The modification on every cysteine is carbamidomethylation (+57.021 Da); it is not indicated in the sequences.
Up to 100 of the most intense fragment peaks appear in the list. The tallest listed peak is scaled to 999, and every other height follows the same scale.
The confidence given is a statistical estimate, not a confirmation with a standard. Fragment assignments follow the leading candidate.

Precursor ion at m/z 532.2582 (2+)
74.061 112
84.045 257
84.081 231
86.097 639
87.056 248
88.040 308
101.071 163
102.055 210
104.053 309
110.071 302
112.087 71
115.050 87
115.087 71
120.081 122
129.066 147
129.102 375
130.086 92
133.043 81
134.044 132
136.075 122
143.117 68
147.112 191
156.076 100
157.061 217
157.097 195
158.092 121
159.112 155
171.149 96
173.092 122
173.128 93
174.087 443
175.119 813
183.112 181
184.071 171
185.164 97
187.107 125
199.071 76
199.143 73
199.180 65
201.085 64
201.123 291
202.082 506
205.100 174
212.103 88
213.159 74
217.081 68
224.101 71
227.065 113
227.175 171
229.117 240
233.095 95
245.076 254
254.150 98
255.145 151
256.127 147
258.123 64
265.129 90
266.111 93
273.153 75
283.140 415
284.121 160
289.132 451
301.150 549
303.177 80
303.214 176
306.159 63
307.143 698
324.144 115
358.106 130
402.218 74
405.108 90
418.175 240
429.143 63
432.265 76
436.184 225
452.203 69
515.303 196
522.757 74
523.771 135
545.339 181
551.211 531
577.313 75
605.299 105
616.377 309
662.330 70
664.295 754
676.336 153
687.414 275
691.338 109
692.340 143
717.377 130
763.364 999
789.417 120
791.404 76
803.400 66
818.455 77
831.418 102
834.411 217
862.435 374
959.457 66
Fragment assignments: 147.11 (y1 +K), 307.14 (y2 +C), 436.18 (y3 +E), 551.21 (y4 +D), 664.30 (y5 +I), 763.36 (y6 +V), 862.44 (y7 +V), 202.08 (b2 +NS), 301.15 (b3 +V), 129.10 (y1-H2O), 130.09 (y1-NH3), 289.13 (y2-H2O), 418.18 (y3-H2O), 184.07 (b2-H2O), 283.14 (b3-H2O), 284.12 (b3-NH3), 87.06 (a1), 174.09 (a2), 273.15 (a3), 405.11 (int(DEC)), 84.05 (immonium E-H2O), 84.08 (immonium K-NH3), 86.10 (immonium L/I), 88.04 (immonium D), 102.06 (immonium E), 133.04 (immonium C(cam))
Best candidate: NSVVIDECK - very high
Modifications: only the fixed ones | Chemical formula: C43H74N12O17S | Theoretical neutral mass: 1062.5016 Da | Mass error: +0.3 ppm | Explained intensity: 48% | Bonds covered: 7 of 8 | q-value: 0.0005 | Measured neutral mass: 1062.502 Da

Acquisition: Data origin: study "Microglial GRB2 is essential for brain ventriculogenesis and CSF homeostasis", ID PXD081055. The sample originates from Mus musculus. The study asks how loss of the adaptor protein GRB2 in microglia affects brain development and cerebrospinal fluid homeostasis. Whole brains from control (Grb2 fl/fl) mice and hydrocephalic mice with microglia-specific Grb2 deletion (Cx3cr1-Cre Grb2 fl/fl) were compared by label-free proteomics. The sample: material: whole brain; genotype: wild type (Grb2 fl/fl control). Digestion enzyme: trypsin. MS/MS on Q Exactive Plus, fragmentation by HCD.